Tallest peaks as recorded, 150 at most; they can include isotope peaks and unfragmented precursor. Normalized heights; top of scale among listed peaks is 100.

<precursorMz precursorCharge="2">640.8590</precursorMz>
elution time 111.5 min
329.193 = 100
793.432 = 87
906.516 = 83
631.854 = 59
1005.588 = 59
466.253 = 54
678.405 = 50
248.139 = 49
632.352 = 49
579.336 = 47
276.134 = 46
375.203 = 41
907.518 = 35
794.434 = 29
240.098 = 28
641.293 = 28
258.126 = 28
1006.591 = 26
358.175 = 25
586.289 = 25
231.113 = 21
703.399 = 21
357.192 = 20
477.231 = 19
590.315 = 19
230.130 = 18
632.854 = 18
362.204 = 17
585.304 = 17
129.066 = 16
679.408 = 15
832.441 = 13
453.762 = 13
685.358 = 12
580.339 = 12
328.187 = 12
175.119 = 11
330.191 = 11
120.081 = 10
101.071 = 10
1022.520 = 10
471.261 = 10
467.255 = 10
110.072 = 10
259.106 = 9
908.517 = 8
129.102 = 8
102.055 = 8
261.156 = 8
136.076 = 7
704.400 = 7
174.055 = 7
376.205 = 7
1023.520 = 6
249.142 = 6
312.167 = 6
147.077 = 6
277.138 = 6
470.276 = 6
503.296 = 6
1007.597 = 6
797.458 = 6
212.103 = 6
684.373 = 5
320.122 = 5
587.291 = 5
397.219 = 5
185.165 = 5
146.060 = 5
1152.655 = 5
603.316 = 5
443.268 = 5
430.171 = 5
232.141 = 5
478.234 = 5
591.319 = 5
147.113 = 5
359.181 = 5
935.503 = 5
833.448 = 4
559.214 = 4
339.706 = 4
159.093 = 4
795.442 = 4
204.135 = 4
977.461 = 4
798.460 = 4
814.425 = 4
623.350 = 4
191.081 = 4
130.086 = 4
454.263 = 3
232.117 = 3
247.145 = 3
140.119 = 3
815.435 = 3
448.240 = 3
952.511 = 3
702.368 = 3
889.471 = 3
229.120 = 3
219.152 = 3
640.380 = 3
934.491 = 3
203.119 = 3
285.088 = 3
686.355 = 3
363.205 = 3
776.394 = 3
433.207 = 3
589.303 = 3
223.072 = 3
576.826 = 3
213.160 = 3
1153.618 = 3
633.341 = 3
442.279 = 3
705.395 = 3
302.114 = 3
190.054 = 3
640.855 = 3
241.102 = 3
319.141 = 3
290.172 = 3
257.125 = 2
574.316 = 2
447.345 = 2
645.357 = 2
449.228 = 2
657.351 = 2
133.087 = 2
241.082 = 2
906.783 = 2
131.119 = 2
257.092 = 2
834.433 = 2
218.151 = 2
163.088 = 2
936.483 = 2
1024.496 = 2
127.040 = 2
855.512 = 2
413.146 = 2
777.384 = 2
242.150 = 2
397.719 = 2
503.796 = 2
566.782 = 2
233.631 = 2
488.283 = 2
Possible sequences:
- QFVIDVLHPGR, very strong, 99%
Modified residues: none
Molecular formula: C59H93N17O15
Theoretical neutral mass: 1279.7037 Da
Error: -0.2 ppm
Explained intensity: 72%
Cleavages seen: 10 of 10
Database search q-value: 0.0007
Stretches of unproven order: none
Assignments: 175.119 = y1, 232.141 = y2, 329.193 = y3, 466.253 = y4, 579.336 = y5, 290.172 = y5²⁺, 678.405 = y6, 339.706 = y6²⁺, 793.432 = y7, 397.219 = y7²⁺, 906.516 = y8, 453.762 = y8²⁺, 1005.588 = y9, 503.296 = y9²⁺, 1152.655 = y10, 576.826 = y10²⁺, 276.134 = b2, 375.203 = b3, 488.283 = b4, 603.316 = b5, 312.167 = y3-NH3, 448.240 = y4-H2O, 449.228 = y4-NH3, 258.126 = b2-H2O, 259.106 = b2-NH3, 357.192 = b3-H2O, 358.175 = b3-NH3, 470.276 = b4-H2O, 471.261 = b4-NH3, 585.304 = b5-H2O, 586.289 = b5-NH3, 684.373 = b6-H2O, 685.358 = b6-NH3, 797.458 = b7-H2O, 935.503 = b8-NH3, 101.071 = a1, 248.139 = a2, 631.854 = p-H2O²⁺, 185.165 = int. VI-CO, 213.160 = int. VI, 229.120 = int. ID, 247.145 = int. FV, 328.187 = int. VID, 110.072 = H immonium, 120.081 = F immonium, 249.142 = a2 M+1, 277.138 = b2 M+1, 359.181 = b3-NH3 M+1, 376.205 = b3 M+1, 397.719 = y7²⁺ M+1, 454.263 = y8²⁺ M+1, 467.255 = y4 M+1, 503.796 = y9²⁺ M+1, 580.339 = y5 M+1, 587.291 = b5-NH3 M+1, 632.352 = p-H2O²⁺ M+1, 632.854 = p-H2O²⁺ M+2, 679.408 = y6 M+1, 686.355 = b6-NH3 M+1, 794.434 = y7 M+1, 795.442 = y7 M+2, 798.460 = b7-H2O M+1, 907.518 = y8 M+1, 908.517 = y8 M+2, 1006.591 = y9 M+1, 1007.597 = y9 M+2

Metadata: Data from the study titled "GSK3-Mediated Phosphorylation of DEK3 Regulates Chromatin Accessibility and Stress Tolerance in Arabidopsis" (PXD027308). Taxonomy: Arabidopsis thaliana. The sample: material: seedling nuclei; time: 10 days old; genotype: DEK3 T313A-GFP (phospho-null); treatment: GFP immunoprecipitation; extract: anti-GFP pull-down of cross-linked nuclear extract. Protease: trypsin. Fragment spectra were generated by HCD and measured on Q Exactive.